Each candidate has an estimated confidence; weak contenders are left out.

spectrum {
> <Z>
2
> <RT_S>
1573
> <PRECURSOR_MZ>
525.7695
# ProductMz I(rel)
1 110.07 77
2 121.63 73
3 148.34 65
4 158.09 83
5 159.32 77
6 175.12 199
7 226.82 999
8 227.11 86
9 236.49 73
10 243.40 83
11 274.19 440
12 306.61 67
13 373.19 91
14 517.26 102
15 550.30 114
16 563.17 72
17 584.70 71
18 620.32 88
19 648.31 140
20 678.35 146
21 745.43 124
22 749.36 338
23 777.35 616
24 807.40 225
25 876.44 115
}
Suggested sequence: SREQFEVR
Conf.: 0.99
Modifications: none | Bonds covered: 6 of 7 | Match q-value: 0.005 | Species: Bdellovibrio bacteriovorus
Fragment annotation: 158.09 (y1-NH3), 175.12 (y1), 227.11 (b2-NH3), 274.19 (y2), 373.19 (b3), 517.26 (precursor-NH3^2), 550.30 (y4), 620.32 (a5), 648.31 (b5), 678.35 (y5), 749.36 (a6), 777.35 (b6), 807.40 (y6)

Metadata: Digestion: trypsin. Data acquired on Orbitrap Fusion Lumos.